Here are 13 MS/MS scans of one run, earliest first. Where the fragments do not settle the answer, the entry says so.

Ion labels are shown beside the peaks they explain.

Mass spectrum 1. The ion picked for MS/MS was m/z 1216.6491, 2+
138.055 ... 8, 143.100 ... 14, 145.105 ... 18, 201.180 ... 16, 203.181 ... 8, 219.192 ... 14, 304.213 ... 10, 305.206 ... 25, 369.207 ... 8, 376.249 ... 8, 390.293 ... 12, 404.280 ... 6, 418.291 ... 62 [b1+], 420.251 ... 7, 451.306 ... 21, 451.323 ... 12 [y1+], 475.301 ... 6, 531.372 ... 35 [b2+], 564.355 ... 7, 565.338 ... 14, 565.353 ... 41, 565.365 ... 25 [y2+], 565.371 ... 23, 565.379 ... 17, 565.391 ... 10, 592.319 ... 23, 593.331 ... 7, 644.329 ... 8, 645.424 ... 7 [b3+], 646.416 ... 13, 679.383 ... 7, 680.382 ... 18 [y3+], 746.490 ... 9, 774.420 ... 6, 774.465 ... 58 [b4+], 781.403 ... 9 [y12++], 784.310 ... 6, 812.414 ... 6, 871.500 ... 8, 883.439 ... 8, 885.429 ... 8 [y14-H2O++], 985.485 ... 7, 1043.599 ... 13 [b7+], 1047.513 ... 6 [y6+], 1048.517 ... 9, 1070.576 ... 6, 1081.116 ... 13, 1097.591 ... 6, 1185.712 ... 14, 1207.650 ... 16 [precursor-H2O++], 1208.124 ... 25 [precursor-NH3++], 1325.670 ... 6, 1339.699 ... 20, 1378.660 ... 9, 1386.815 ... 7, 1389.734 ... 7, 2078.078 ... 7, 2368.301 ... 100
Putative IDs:
  (+304.21)-IINEPTAAALSYGM(+15.99)N(+0.98)NK(+304.21) - good
PTMs: an iTRAQ 8-plex tag on the N-terminus, oxidation on M14, deamidation on N15 and an iTRAQ 8-plex tag on K17
Elemental formula: C92[13C]14H174N26[15N]2O34S
Calculated mass: 2431.2878 Da

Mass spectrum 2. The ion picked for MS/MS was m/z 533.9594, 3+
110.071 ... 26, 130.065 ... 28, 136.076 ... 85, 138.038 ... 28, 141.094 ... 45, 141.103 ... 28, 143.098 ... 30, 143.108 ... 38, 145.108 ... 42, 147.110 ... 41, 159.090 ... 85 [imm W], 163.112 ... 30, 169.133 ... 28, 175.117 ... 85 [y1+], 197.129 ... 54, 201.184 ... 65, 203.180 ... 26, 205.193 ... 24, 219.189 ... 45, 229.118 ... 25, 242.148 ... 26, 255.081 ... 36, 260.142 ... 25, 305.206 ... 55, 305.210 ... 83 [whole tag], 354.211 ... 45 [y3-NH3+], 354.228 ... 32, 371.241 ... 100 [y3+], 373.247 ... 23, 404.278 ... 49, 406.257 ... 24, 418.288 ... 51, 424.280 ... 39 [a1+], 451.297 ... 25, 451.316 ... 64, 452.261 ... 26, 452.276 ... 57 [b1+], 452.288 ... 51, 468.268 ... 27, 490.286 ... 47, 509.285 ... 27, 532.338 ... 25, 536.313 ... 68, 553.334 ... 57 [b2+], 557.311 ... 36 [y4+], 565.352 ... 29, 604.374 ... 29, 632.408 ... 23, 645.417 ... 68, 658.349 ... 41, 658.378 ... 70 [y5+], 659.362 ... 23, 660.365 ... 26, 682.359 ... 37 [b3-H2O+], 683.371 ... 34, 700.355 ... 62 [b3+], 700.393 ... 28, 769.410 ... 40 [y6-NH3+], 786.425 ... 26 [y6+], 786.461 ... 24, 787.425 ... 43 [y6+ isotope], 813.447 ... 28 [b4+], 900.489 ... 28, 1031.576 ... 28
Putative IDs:
  (+304.21)-FTM(+15.99)LQTWPVR with an M+1 precursor - firm
PTMs: an iTRAQ 8-plex tag on the N-terminus and oxidation on M3
Elemental formula: C67[13C]7H115N18[15N]O18S
Calculated mass: 1597.8593 Da

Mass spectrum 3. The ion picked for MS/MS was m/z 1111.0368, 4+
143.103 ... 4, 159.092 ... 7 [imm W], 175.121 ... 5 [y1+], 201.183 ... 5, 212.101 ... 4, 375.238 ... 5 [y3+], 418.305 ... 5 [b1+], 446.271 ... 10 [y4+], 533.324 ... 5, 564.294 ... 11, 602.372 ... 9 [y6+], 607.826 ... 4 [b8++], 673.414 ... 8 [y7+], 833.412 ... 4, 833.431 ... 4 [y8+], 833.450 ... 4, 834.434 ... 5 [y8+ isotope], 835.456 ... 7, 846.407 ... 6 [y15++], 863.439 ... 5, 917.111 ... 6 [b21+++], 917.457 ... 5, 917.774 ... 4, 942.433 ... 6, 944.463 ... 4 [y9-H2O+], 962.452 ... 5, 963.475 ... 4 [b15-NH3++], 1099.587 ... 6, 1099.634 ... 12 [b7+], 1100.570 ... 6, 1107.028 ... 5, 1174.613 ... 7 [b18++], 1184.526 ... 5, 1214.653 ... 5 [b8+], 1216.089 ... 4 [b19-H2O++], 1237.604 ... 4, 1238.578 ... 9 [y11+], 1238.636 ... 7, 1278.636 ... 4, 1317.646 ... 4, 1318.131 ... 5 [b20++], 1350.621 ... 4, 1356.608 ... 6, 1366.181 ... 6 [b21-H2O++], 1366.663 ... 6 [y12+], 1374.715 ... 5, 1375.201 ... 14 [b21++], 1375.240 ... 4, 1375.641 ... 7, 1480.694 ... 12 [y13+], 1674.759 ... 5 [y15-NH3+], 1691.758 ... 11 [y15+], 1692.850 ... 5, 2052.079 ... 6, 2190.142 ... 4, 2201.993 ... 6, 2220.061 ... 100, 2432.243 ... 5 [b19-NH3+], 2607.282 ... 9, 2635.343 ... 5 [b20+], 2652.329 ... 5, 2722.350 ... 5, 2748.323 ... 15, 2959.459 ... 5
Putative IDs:
  (+304.21)-LNAQRPDN(+0.98)RIESEGGYIETWNPNNQEFEC(+57.02)AGVALSR with an M+1 precursor - good
PTMs: an iTRAQ 8-plex tag on the N-terminus, deamidation on N8 and carbamidomethylation on C29
Elemental formula: C182[13C]7H291N56[15N]O65S
Calculated mass: 4439.1143 Da

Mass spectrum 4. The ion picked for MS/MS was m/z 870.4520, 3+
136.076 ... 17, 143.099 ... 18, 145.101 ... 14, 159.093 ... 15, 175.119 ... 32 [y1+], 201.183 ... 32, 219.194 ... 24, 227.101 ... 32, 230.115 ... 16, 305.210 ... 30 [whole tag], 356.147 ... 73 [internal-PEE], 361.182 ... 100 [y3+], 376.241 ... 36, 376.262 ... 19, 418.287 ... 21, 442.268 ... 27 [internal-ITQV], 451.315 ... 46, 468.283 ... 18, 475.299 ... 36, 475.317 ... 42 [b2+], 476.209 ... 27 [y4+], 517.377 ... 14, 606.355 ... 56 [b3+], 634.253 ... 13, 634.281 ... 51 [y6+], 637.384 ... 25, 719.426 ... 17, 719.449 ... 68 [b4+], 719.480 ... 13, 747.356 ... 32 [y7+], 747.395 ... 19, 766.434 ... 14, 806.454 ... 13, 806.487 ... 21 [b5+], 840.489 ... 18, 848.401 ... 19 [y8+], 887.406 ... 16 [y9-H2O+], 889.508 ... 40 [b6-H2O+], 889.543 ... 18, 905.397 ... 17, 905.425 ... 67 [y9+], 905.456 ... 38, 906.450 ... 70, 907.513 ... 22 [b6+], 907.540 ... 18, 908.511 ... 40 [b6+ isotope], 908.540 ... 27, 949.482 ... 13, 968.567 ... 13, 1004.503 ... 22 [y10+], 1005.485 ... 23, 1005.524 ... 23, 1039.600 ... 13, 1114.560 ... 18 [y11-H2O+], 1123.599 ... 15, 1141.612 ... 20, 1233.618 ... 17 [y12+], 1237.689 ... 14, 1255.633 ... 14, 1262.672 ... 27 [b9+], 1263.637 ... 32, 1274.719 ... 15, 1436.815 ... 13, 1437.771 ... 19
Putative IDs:
  (+304.21)-AVMISTPEEITQVGTISAN(+0.98)GER with an M+1 precursor - good
PTMs: an iTRAQ 8-plex tag on the N-terminus and deamidation on N19
Elemental formula: C103[13C]7H186N29[15N]O40S
Calculated mass: 2607.3369 Da

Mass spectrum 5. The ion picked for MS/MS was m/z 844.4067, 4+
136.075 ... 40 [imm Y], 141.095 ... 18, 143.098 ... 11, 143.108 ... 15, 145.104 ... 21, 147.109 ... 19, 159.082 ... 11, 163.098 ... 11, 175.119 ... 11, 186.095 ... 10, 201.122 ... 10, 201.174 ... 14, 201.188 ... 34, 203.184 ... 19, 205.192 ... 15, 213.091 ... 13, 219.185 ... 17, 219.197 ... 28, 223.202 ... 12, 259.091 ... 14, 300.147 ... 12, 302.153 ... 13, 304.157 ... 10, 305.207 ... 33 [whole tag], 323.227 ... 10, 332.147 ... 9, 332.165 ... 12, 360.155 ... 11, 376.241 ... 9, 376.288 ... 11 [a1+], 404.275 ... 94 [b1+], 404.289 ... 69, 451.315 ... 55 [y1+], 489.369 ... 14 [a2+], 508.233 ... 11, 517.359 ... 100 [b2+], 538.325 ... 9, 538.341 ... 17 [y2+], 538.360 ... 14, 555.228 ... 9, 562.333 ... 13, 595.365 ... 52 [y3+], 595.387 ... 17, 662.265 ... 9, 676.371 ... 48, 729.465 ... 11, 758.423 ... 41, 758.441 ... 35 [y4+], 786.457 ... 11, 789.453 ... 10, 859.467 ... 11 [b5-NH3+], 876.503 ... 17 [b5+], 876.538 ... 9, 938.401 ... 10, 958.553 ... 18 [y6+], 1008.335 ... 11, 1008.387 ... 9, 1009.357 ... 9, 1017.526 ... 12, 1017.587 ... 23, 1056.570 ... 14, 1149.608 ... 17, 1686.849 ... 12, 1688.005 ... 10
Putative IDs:
  (+304.21)-VIPN(+0.98)FMC(+57.02)QGGDFTAGN(+0.98)GTGGESIYGSK(+304.21) - fair
  (+304.21)-VIPN(+0.98)FMC(+57.02)QGGDFTAGNGTGGESIYGSK(+304.21) with an M+1 precursor - speculative
  (+304.21)-VIPN(+0.98)FMC(+57.02)Q(+0.98)GGDFTAGNGTGGESIYGSK(+304.21) - speculative

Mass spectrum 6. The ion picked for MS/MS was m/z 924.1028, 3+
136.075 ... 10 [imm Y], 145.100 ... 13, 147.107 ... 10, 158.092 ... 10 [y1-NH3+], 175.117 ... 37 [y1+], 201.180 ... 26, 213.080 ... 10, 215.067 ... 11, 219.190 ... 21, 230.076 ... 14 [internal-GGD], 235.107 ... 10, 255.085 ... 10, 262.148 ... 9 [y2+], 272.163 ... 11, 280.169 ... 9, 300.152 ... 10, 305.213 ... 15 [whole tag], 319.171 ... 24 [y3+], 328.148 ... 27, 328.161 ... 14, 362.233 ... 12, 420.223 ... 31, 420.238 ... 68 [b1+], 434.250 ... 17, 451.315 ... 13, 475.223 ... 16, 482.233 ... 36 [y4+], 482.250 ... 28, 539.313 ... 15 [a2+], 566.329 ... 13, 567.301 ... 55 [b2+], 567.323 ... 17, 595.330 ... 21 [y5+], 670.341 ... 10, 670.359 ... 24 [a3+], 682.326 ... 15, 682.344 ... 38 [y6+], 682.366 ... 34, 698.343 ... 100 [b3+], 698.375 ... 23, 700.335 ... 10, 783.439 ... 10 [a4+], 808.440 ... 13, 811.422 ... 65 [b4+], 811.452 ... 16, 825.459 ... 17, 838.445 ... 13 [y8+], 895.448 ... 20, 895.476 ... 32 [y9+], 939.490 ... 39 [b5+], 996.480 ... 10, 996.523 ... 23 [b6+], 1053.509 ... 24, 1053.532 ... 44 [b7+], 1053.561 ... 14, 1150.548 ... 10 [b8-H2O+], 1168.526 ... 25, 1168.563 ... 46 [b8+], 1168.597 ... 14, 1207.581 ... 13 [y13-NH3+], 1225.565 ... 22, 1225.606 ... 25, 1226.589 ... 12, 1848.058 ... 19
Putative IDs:
  (+304.21)-DFMIQGGDFTEGNGTGGVSIYGSR with an M+1 precursor - speculative
  (+304.21)-DFMIQGGDFTEGN(+0.98)GTGGVSIYGSR - speculative

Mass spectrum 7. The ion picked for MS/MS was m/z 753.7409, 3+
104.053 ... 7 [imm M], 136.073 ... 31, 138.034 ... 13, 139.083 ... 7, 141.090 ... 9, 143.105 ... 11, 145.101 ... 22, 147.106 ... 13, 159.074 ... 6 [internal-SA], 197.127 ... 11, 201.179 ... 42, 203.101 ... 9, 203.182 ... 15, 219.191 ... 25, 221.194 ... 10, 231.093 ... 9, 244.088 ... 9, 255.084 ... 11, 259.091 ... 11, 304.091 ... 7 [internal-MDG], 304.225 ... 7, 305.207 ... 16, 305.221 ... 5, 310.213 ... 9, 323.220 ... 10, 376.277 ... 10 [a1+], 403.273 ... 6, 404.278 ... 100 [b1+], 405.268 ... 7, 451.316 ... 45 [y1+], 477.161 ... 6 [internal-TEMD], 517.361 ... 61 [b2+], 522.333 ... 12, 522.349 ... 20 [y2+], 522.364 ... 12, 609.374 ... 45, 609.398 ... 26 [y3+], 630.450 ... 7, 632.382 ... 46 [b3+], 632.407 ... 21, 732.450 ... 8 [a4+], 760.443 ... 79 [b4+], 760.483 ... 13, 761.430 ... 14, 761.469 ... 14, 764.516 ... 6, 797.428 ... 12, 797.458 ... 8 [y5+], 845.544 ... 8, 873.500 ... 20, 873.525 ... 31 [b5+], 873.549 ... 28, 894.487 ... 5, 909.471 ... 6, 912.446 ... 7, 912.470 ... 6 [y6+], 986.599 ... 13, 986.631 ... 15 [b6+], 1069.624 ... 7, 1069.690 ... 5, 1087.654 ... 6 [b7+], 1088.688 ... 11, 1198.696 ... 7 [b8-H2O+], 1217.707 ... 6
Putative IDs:
  (+304.21)-VLN(+0.98)QLLTEMDGMSAK(+304.21) - firm
PTMs: an iTRAQ 8-plex tag on the N-terminus, deamidation on N3 and an iTRAQ 8-plex tag on K15
Elemental formula: C83[13C]14H167N23[15N]2O31S2
Calculated mass: 2258.2112 Da

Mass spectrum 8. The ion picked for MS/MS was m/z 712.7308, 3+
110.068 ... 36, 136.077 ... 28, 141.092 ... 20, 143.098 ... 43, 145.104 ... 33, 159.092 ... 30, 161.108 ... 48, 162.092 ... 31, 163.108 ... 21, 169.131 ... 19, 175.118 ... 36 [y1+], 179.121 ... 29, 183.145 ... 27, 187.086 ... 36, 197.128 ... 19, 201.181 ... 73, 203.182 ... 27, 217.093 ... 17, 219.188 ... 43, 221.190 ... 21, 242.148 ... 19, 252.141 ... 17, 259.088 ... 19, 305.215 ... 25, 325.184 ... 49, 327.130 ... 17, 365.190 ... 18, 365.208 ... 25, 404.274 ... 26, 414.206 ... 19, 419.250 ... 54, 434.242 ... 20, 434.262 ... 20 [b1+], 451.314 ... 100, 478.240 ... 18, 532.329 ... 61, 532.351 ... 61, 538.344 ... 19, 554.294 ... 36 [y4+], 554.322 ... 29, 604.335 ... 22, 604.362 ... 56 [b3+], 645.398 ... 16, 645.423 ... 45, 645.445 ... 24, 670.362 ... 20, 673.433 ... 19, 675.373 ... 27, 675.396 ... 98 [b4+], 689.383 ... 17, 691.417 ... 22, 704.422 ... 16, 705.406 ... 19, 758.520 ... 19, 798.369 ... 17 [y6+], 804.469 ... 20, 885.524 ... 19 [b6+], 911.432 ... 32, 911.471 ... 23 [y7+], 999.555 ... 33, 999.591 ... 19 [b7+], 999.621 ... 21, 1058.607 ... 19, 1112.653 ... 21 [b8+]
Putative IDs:
  (+304.21)-EGLAPINLIIEN(+0.98)ELHR - firm
PTMs: an iTRAQ 8-plex tag on the N-terminus and deamidation on N12
Elemental formula: C88[13C]7H158N25[15N]O29
Calculated mass: 2135.1893 Da

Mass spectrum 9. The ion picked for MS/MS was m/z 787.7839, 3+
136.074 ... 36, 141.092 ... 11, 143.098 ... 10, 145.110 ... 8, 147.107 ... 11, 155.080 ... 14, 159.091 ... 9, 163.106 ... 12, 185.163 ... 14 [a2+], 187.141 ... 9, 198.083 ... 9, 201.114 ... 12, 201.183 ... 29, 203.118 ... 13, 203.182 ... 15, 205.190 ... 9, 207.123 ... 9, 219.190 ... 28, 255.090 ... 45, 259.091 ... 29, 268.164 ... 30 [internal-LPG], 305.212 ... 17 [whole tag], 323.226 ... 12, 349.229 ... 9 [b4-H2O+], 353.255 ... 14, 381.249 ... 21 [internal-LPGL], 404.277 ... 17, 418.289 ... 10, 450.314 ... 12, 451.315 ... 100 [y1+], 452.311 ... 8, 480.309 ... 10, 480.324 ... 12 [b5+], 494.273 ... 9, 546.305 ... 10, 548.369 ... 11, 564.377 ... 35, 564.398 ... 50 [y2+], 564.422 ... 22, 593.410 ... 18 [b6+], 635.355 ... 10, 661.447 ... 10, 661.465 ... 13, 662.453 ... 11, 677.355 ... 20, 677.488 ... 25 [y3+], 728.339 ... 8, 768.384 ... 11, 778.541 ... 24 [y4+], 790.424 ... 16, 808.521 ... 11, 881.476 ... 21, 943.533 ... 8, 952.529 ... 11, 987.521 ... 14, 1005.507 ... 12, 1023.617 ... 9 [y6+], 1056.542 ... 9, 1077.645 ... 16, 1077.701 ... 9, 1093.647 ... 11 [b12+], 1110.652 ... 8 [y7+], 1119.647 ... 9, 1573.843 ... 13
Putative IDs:
  VLPGLIGGSADLASSNMTLLK(+304.21) - tentative
  VLPGLLGGSADLASSNMTLLK(+304.21) - tentative

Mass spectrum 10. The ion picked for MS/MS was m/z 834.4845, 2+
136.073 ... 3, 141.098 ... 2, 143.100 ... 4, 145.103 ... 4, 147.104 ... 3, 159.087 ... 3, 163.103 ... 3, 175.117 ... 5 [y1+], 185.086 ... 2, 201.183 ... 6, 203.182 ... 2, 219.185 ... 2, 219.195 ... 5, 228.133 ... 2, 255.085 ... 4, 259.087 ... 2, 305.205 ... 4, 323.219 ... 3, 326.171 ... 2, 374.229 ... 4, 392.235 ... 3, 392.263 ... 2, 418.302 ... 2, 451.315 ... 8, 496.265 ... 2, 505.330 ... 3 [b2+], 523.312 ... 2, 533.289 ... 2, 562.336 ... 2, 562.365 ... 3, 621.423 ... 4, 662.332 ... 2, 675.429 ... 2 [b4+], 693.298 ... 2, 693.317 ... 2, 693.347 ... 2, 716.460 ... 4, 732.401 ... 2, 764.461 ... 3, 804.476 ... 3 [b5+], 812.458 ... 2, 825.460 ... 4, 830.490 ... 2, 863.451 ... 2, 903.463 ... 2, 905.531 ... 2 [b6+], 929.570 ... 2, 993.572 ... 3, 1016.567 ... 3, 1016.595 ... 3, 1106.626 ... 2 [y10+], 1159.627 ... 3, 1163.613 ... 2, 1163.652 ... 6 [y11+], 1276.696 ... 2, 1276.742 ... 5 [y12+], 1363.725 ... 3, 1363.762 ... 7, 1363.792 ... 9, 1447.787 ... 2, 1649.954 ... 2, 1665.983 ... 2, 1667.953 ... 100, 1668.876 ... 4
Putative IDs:
  (+304.21)-SLGIETLGGIFTR - good
PTMs: an iTRAQ 8-plex tag on the N-terminus
Elemental formula: C68[13C]7H126N19[15N]O22
Calculated mass: 1666.9561 Da
Peptide ends: one end was not made by the enzyme

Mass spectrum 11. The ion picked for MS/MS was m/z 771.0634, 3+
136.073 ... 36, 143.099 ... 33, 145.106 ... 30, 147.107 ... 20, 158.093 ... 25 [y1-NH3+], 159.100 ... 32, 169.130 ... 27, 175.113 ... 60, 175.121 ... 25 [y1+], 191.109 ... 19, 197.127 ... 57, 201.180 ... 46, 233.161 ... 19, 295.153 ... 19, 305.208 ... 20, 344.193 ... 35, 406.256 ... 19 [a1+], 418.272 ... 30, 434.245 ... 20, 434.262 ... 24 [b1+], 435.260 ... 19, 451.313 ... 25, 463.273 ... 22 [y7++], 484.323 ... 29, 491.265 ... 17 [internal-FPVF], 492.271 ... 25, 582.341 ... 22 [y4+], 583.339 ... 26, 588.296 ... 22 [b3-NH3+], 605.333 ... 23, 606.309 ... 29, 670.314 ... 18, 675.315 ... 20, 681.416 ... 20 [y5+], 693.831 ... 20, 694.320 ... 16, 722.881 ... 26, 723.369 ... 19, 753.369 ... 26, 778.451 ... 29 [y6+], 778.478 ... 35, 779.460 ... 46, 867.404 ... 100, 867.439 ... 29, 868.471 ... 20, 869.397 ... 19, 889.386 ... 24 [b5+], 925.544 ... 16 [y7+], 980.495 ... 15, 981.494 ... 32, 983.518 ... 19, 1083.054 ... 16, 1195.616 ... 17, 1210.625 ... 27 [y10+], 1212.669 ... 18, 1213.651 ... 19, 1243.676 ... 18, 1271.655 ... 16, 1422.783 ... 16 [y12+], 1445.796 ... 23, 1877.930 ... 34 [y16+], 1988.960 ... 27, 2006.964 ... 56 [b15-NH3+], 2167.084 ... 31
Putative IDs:
  (+304.21)-EGNFDLVGNNFPVFFIR with a sodium ion in place of a proton (+21.982 Da) (unlocalised) - good

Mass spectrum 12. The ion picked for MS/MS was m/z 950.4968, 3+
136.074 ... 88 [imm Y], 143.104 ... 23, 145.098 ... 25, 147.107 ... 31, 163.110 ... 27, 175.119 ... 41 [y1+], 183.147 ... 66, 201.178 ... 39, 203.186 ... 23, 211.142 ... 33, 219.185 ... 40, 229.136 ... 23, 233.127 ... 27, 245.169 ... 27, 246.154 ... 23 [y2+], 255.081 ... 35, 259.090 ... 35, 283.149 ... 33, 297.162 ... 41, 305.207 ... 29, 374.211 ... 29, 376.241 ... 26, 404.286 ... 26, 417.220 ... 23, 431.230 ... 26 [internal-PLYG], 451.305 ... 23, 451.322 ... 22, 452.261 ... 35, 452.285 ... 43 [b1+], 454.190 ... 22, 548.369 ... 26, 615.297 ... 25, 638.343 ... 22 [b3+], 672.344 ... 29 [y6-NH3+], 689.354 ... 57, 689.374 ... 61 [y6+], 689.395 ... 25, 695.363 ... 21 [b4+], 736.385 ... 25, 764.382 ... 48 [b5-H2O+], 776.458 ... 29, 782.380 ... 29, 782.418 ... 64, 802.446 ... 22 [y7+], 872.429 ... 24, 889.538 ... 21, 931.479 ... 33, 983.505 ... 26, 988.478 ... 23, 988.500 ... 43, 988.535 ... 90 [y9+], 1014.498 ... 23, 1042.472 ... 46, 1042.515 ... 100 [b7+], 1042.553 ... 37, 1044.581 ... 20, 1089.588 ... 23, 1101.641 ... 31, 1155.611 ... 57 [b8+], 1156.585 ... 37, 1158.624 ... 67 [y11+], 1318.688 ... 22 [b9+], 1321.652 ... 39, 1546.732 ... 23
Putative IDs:
  (+304.21)-FQ(+0.98)GGSPYIYPLYGLGELPQAFAR - firm
PTMs: an iTRAQ 8-plex tag on the N-terminus and deamidation on Q2
Elemental formula: C129[13C]7H197N30[15N]O36
Calculated mass: 2848.4743 Da

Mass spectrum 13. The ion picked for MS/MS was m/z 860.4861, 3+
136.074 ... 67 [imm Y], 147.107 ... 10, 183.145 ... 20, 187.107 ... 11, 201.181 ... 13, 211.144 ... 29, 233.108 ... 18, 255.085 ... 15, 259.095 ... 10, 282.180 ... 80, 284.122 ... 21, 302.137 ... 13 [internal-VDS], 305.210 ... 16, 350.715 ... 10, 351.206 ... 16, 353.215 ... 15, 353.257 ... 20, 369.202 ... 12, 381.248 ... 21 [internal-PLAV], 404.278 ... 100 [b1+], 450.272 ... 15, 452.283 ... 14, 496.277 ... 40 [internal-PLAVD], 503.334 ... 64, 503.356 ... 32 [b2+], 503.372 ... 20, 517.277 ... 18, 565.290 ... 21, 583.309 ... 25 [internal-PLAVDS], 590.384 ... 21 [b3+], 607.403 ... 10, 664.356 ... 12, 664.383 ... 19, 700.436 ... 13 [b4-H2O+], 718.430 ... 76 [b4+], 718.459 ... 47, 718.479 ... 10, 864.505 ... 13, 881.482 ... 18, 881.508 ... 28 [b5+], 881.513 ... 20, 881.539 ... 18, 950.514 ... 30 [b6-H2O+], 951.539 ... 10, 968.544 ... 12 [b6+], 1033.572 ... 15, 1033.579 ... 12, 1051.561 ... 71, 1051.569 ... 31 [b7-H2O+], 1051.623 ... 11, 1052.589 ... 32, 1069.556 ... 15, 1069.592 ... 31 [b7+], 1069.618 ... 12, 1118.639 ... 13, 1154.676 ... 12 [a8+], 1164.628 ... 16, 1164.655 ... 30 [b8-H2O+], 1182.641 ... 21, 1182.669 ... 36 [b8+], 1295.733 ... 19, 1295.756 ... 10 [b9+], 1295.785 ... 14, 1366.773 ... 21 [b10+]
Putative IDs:
  (+304.21)-VVSQYSTLLAPLAVDSVLSVVD - good
PTMs: an iTRAQ 8-plex tag on the N-terminus
Elemental formula: C110[13C]7H195N26[15N]O37
Calculated mass: 2578.4412 Da
Peptide ends: one end was not made by the enzyme

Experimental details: Biological source: Arachis hypogaea. Recorded for this sample: run type: fraction series; material: shell; extract: high-pH reversed-phase peptide fraction; itraq channels: mixed treatment conditions. Proteins were cut into peptides with trypsin. Acquisition was done on TripleTOF 5600.